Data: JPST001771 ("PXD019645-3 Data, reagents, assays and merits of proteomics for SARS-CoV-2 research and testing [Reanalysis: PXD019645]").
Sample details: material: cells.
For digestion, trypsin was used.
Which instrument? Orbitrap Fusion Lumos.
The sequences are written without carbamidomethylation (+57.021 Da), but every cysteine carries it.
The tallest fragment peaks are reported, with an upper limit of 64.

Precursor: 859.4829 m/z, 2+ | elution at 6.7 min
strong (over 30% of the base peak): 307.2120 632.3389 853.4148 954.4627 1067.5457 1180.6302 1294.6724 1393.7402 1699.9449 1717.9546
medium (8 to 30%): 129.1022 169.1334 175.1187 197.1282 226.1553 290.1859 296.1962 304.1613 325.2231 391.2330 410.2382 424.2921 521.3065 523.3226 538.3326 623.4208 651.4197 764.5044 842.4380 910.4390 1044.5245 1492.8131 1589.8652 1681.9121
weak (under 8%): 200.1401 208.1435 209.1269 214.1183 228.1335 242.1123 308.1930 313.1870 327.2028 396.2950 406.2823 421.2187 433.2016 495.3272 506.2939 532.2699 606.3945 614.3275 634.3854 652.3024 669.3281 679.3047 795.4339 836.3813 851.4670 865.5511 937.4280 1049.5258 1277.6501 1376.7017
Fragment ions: 175.1187 [y1] | 304.1613 [y2] | 433.2016 [y3] | 532.2699 [y4] | 669.3281 [y5] | 853.4148 [y7] | 954.4627 [y8] | 1067.5457 [y9] | 1180.6302 [y10] | 1294.6724 [y11] | 1393.7402 [y12] | 1492.8131 [y13] | 1589.8652 [y14] | 795.4339 [y14^2+] | 226.1553 [b2] | 325.2231 [b3] | 424.2921 [b4] | 538.3326 [b5] | 651.4197 [b6] | 764.5044 [b7] | 865.5511 [b8] | 652.3024 [y5-NH3] | 836.3813 [y7-NH3] | 937.4280 [y8-NH3] | 1049.5258 [y9-H2O] | 1277.6501 [y11-NH3] | 1376.7017 [y12-NH3] | 208.1435 [b2-H2O] | 209.1269 [b2-NH3] | 307.2120 [b3-H2O] | 308.1930 [b3-NH3] | 406.2823 [b4-H2O] | 521.3065 [b5-NH3] | 634.3854 [b6-NH3] | 396.2950 [a4] | 623.4208 [a6] | 1717.9546 [p] | 169.1334 [int PV-CO] | 197.1282 [int PV] | 200.1401 [int NI-CO] | 214.1183 [int VN] | 228.1335 [int NI] | 296.1962 [int PVV] | 313.1870 [int VVN] | 327.2028 [int VNI] | 410.2382 [int PVVN] | 421.2187 [int PSHV] | 523.3226 [int PVVNI] | 679.3047 [int PSHVEE]
Top candidate: KPVVNIITPSHVEER (99%)
Calculated monoisotopic mass: 1716.9523 Da | Backbone bonds with an ion: 13 of 14 | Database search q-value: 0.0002 | Precursor neutral mass: 1716.951 Da | Order taken from the database: P9-S10